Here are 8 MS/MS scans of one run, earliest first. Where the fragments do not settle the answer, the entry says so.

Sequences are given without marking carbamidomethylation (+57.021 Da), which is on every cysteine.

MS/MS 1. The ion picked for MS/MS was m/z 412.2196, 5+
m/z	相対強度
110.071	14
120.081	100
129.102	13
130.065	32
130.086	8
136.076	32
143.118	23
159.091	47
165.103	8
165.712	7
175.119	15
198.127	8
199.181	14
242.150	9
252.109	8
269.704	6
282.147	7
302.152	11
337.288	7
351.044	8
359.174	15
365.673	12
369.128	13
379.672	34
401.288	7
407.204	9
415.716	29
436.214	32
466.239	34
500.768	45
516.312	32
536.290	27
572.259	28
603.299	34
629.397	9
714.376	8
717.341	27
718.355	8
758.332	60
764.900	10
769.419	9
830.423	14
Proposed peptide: RHDYWLLAGIINHGYAR as its M+2 isotope
Est. probability: 99%
Molecular formula: C95H139N29O23
Calculated mass: 2054.0599 Da
Residues the ladder does not order: R1-Y4, G9-I10, G14-A16
Peaks accounted for: 110.071 [imm. H]; 136.076 [imm. Y]; 159.091 [imm. W]; 175.119 [y1]; 242.150 [internal LAG]; 252.109 [internal NH]; 302.152 [y5^2+]; 359.174 [y6^2+]; 379.672 [b5^2+]; 407.204 [y7-NH3^2+]; 415.716 [y7^2+]; 436.214 [b6^2+]; 466.239 [y4]; 500.768 [y9^2+]; 536.290 [y10^2+]; 572.259 [b4]; 603.299 [y5]; 717.341 [y6]; 758.332 [b5]; 830.423 [y7]

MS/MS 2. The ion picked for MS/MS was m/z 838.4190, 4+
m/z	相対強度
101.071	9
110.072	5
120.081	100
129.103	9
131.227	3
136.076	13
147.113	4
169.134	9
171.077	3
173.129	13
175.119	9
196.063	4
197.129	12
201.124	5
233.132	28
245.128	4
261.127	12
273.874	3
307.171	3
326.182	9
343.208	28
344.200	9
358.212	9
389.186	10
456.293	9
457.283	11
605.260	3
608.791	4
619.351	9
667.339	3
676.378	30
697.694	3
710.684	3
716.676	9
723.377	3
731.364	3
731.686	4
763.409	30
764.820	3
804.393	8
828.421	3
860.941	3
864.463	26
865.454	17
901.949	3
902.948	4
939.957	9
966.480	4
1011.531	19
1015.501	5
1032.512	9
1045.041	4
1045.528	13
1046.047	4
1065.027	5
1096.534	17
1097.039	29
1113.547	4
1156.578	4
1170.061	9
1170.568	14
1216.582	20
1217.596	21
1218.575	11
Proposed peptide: M(ox)LQTDPTARPTIHELLNDEFFTSGYIPAR as its M+1 isotope
Est. probability: 90%
Alternative assignments: M(ox)LQTDPTARPTIHELLN(deam)DEFFTSGYIPAR 5%
Molecular formula: C149H229N39O47S
Calculated mass: 3348.6449 Da
Residues the ladder does not order: M1-L2, T4-D5, P6-E14, L16-E19, P27-A28
Peaks accounted for, assuming the first: 101.071 [imm. Q]; 110.072 [imm. H]; 120.081 [imm. F]; 136.076 [imm. Y]; 175.119 [y1]; 197.129 [b2-CH4SO]; 233.132 [a2]; 261.127 [b2]; 326.182 [y3-NH3]; 343.208 [y3]; 389.186 [b3]; 456.293 [y4]; 605.260 [b5]; 619.351 [y5]; 676.378 [y6]; 731.364 [b19^3+]; 763.409 [y7]; 804.393 [b14^2+]; 860.941 [b15^2+]; 864.463 [y8]; 1011.531 [y9]; 1096.534 [b19^2+]; 1097.039 [b19^2+ M+1]; 1170.061 [b20^2+]; 1170.568 [b20^2+ M+1]

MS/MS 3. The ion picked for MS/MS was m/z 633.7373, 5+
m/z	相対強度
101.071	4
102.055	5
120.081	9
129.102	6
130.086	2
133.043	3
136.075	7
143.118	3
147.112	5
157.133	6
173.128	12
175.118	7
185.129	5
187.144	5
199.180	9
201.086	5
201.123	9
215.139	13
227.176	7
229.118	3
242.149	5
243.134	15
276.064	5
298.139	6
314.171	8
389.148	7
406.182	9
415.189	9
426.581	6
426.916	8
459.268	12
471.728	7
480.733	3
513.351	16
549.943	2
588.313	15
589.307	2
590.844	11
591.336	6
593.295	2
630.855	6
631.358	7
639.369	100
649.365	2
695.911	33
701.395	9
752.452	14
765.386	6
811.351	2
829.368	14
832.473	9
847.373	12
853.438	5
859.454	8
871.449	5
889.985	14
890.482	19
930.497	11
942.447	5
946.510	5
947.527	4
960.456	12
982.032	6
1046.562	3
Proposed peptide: unassigned

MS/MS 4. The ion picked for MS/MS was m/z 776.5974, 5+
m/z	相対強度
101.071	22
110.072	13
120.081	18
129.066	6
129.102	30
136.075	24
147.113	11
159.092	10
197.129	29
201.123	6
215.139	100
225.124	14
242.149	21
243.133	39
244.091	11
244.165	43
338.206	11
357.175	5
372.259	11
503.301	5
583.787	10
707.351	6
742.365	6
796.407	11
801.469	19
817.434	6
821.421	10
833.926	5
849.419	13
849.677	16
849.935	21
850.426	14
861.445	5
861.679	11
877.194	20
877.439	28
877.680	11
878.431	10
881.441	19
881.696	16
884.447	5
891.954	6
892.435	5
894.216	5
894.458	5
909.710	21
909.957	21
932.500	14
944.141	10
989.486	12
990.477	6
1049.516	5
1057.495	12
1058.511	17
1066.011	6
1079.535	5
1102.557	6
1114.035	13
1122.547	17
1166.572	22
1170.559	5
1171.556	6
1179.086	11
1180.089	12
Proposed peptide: EIIQDVTLHDLDVANARPQGGQDILSM(ox)MGQLMKPK as its M+1 isotope
Est. probability: 75%
Alternative assignments: EIIQDVTLHDLDVANARPQGGQDILSMM(ox)GQLMKPK as its M+1 isotope 10%; none of these 15%
Peaks accounted for, assuming the first: 101.071 [imm. Q]; 110.072 [imm. H]; 129.102 [y1-H2O]; 147.113 [y1]; 215.139 [a2]; 225.124 [b2-H2O]; 243.133 [b2]; 244.165 [y2]; 338.206 [b3-H2O]; 357.175 [internal IQD]; 372.259 [y3]; 503.301 [y4]; 583.787 [y10^2+]; 796.407 [y22^3+]; 801.469 [y7]; 932.500 [y8]; 989.486 [y27^3+]; 1079.535 [y9]; 1166.572 [y10]

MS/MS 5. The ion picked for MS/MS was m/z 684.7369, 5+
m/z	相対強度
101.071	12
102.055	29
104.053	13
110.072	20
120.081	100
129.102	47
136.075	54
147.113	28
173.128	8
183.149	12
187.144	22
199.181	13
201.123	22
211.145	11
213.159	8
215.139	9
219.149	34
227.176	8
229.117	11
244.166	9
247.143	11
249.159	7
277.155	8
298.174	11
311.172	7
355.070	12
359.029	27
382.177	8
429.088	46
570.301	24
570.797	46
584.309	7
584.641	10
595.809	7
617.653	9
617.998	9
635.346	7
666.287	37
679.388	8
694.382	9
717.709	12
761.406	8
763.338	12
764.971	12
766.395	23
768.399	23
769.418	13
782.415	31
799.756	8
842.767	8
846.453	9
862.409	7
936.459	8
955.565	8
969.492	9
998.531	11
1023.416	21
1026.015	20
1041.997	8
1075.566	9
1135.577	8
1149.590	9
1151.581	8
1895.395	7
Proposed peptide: KFM(ox)QDPMEVFVDDETKLTLHGLQQYYVK as its M+1 isotope
Est. probability: 90%
Molecular formula: C155H236N36O47S2
Calculated mass: 3417.6625 Da
Residues the ladder does not order: K1-D5, M7-E8, D12-L19, G21-V27
Peaks accounted for: 101.071 [imm. Q]; 102.055 [imm. E]; 104.053 [imm. M]; 110.072 [imm. H]; 120.081 [imm. F]; 129.102 [y1-H2O]; 136.075 [imm. Y]; 147.113 [y1]; 382.177 [b6^2+]; 666.287 [b5]; 763.338 [b6]; 766.395 [y19^3+]; 998.531 [y8]; 1023.416 [b8]; 1026.015 [y17^2+]; 1075.566 [y18^2+]; 1135.577 [y9]

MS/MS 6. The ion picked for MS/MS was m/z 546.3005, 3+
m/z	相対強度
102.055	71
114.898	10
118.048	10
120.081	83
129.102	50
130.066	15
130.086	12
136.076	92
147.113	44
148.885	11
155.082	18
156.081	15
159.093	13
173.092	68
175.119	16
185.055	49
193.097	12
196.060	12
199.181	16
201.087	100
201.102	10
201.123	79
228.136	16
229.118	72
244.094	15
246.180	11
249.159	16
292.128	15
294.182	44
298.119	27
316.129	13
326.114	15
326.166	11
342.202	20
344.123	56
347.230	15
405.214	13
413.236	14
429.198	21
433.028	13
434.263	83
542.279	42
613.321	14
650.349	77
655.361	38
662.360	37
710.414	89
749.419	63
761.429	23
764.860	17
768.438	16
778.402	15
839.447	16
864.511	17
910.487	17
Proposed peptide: AEIDILAAEYISTVK as its M+1 isotope
Est. probability: 99%
Molecular formula: C74H122N16O25
Calculated mass: 1634.8767 Da
Residues the ladder does not order: A1-E2, I3-D4, Y10-I11
Peaks accounted for: 102.055 [imm. E]; 129.102 [y1-H2O]; 130.086 [y1-NH3]; 136.076 [imm. Y]; 147.113 [y1]; 173.092 [a2]; 201.087 [b2]; 246.180 [y2]; 342.202 [internal IDI]; 347.230 [y3]; 413.236 [internal DILA]; 429.198 [b4]; 434.263 [y4]; 542.279 [b5]; 655.361 [b6]; 710.414 [y6]; 839.447 [y7]; 910.487 [y8]

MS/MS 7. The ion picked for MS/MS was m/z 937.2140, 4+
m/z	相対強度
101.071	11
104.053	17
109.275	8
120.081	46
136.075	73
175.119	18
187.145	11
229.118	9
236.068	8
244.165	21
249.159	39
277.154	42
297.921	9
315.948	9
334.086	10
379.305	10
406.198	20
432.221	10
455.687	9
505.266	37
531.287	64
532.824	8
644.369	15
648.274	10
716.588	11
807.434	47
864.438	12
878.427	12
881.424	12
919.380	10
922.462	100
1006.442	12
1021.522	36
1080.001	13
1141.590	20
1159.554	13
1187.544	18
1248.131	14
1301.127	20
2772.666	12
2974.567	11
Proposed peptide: YLEVVLNTLQQASQAQ(deam)VDKSDFDMVDYLNELR
Est. probability: 80%
Alternative assignments: none of these 20%
Peaks accounted for: 101.071 [imm. Q]; 104.053 [imm. M]; 120.081 [imm. F]; 136.075 [imm. Y]; 175.119 [y1]; 229.118 [internal EV]; 249.159 [a2]; 277.154 [b2]; 406.198 [b3]; 505.266 [b4]; 531.287 [y4]; 644.369 [y5]; 807.434 [y6]; 922.462 [y7]; 1021.522 [y8]; 1080.001 [y18^2+]; 1187.544 [y20^2+]

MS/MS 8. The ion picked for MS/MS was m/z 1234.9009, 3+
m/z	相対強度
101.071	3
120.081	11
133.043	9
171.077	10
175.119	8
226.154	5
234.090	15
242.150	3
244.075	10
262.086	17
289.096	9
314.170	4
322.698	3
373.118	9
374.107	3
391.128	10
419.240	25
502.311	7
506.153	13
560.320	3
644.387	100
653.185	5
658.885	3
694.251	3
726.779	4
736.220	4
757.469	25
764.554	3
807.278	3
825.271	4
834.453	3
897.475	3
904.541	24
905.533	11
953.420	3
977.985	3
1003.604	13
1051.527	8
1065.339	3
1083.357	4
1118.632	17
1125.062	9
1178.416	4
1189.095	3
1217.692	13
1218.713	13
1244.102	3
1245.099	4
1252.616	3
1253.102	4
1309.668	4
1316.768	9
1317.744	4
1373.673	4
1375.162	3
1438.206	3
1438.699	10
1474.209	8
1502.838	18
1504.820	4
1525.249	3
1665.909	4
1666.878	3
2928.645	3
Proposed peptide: CTEDM(ox)TAEELQQFFCQ(deam)YGEVVDVFIPKPFR as its M+2 isotope
Est. probability: 90%
Molecular formula: C165H242N38O53S3
Calculated mass: 3699.6572 Da
Residues the ladder does not order: C1-T2, C15-Q16, G18-E19, P26-K27, P28-F29
Peaks accounted for: 101.071 [imm. Q]; 120.081 [imm. F]; 133.043 [a1]; 175.119 [y1]; 226.154 [internal PK]; 234.090 [a2]; 242.150 [internal LQ]; 244.075 [b2-H2O]; 262.086 [b2]; 314.170 [internal VVD]; 322.698 [y5^2+]; 373.118 [b3-H2O]; 391.128 [b3]; 419.240 [y3]; 502.311 [y8^2+]; 506.153 [b4]; 644.387 [y5]; 653.185 [b5]; 658.885 [y11^2+]; 736.220 [b6-H2O]; 757.469 [y6]; 807.278 [b7-H2O]; 825.271 [b7]; 904.541 [y7]; 977.985 [y16^2+]; 1003.604 [y8]; 1051.527 [y17^2+]; 1065.339 [b9-H2O]; 1083.357 [b9]; 1118.632 [y9]; 1125.062 [y18^2+]; 1178.416 [b10-H2O]; 1189.095 [y19^2+]; 1217.692 [y10]; 1244.102 [y20-H2O^2+]; 1253.102 [y20^2+]; 1309.668 [y21^2+]; 1316.768 [y11]; 1438.699 [y23^2+]; 1474.209 [y24^2+]; 1502.838 [y13]; 1665.909 [y14]

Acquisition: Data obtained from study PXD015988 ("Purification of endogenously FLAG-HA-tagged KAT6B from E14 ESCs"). Taxon: Mus musculus. Sample details: strain: E14 embryonic stem cells; material: nuclear extract; genotype: endogenous N-terminal FLAG-HA-tagged Kat6b; treatment: FLAG affinity purification, bait KAT6B; extract: anti-FLAG pull-down eluate, in-gel trypsin digest. Digestion of the proteins employed trypsin. Precursors were fragmented using HCD; instrument: Orbitrap Fusion Lumos.